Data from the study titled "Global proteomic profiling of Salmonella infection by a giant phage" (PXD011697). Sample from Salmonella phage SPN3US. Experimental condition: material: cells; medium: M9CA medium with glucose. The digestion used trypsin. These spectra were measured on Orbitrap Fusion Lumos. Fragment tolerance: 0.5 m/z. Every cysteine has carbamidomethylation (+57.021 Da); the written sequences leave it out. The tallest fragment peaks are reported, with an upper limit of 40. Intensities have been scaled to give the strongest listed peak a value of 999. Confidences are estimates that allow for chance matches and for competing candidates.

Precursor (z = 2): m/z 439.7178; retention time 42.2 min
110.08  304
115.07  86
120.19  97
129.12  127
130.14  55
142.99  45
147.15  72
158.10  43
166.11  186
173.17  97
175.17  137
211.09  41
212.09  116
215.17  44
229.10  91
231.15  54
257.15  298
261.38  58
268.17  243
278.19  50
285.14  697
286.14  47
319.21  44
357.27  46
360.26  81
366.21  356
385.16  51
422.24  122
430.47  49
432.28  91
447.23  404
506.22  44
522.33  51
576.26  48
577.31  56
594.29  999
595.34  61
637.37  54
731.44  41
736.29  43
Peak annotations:
175.17,y1 +R
360.26,y4 +GGA
447.23,y5 +S
594.29,y6 +F
731.44,y7 +H
366.21,y7²⁺
285.14,b2 +FH
432.28,b3 +F
576.26,b5 +SG
158.10,y1-NH3
229.10,y2-NH3
577.31,y6-NH3
268.17,b2-NH3
257.15,a2
110.08,immonium H
595.34,y6 iso1
Top candidate: FHFSGGAR, probability 99%
Elemental formula: C40H55N13O10; Precursor mass error: +1.8 ppm; Intensity explained: 70%; Cleavages seen: 6 of 7; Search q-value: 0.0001